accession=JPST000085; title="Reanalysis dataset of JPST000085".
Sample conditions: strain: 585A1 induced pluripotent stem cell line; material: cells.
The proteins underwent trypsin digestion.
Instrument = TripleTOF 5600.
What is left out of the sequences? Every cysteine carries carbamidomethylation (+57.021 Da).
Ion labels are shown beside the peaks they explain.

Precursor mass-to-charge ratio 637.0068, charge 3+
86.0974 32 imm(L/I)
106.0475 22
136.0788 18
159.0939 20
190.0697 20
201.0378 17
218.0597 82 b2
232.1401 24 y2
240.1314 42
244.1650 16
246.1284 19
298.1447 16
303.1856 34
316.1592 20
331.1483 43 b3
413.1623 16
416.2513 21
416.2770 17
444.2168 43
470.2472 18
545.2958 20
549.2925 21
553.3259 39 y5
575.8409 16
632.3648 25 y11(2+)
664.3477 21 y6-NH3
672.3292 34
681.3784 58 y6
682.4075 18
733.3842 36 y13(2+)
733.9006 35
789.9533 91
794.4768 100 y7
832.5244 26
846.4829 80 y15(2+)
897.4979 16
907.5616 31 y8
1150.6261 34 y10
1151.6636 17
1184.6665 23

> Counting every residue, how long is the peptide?
It has 17 residues.

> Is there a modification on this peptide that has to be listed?
No, nothing to report.

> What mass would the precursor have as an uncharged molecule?
Neutral mass: 1907.999 Da; formula: (m/z − 1.00728) × 3.

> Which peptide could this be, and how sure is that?
* GCILDSLDQIIQHLAGR 99%

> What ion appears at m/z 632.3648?
The signal at m/z 632.3648 corresponds to y11(2+), namely the last 11 residues (LDQIIQHLAGR), charge 2+.